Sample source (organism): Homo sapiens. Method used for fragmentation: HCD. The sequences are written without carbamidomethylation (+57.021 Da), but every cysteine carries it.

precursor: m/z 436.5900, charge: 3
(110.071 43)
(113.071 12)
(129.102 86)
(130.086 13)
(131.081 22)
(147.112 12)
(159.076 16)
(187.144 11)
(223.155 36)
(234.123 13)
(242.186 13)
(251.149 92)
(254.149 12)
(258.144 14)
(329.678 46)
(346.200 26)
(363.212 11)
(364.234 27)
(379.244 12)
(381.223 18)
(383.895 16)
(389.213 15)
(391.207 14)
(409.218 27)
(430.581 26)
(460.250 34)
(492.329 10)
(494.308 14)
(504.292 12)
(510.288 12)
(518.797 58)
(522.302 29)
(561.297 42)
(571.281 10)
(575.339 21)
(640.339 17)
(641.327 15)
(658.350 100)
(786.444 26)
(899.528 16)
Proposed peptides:
- GTLHLKPTANQK, 0.90
Precursor error: +9.5 ppm; Intensity explained: 95%; Bonds covered: 9 of 11; Protein: Nuclear pore complex protein Nup50 (NUP50, Q9UKX7); Position in protein: 379-390; Neutral mass: 1306.748 Da
Marked peaks: {"y1": 147.112, "y3": 389.213, "y4": 460.250, "y5": 561.297, "y6": 658.350, "y6++": 329.678, "y7": 786.444, "y8": 899.528, "y9++": 518.797, "y9+++": 346.200, "y10++": 575.339, "y10+++": 383.895, "b2": 159.076, "b4": 409.218, "b5": 522.302, "y1-H2O": 129.102, "y1-NH3": 130.086, "y2-NH3": 258.144, "y6-H2O": 640.339, "y6-NH3": 641.327, "y9-NH3++": 510.288, "b3-H2O": 254.149, "b4-H2O": 391.207, "b5-H2O": 504.292, "a2": 131.081, "a4": 381.223, "a5": 494.308, "p-H2O+++": 430.581, "int. LH-CO": 223.155, "int. LK": 242.186, "int. LH": 251.149, "int. LHL": 364.234, "int. HLK": 379.244, "int. LHLK": 492.329, "imm(H)": 110.071}